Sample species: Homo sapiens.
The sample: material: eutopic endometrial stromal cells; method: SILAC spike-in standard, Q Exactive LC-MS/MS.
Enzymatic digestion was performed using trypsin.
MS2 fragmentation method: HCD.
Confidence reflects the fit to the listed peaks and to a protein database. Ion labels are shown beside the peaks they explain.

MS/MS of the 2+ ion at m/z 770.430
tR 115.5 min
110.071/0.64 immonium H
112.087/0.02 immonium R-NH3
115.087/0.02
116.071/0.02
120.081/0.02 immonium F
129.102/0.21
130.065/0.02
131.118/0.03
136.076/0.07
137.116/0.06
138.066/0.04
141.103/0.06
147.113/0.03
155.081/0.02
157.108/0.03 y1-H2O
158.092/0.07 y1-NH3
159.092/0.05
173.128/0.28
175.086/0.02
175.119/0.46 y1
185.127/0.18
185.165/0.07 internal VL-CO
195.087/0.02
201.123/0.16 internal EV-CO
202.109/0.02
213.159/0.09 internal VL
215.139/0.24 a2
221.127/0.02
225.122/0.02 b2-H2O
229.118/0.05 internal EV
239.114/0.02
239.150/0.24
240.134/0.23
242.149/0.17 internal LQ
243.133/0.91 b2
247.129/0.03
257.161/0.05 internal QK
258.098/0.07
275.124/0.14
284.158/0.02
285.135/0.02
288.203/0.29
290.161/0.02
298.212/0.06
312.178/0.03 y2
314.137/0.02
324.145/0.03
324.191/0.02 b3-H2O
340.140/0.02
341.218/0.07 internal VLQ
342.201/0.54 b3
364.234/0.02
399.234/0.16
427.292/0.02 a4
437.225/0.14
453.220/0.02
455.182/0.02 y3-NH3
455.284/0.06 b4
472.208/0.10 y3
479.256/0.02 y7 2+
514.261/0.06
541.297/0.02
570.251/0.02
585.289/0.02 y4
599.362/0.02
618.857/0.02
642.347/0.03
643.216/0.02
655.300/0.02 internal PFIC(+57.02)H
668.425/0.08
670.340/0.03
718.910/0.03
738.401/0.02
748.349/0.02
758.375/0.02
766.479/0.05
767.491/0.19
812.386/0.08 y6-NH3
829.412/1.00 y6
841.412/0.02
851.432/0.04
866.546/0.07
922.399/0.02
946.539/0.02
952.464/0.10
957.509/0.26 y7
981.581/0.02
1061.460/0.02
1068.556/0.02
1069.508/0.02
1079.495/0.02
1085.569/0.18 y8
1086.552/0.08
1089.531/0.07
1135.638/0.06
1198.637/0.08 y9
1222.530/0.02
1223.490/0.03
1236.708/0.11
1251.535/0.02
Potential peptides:
  IEVLQKPFIC(+57.02)HR (0.99)
Modified residues: carbamidomethylation on C10
Formula: C70H114N20O17S
Explained intensity: 57%
Backbone bonds with an ion: 9 of 11
Species: Homo sapiens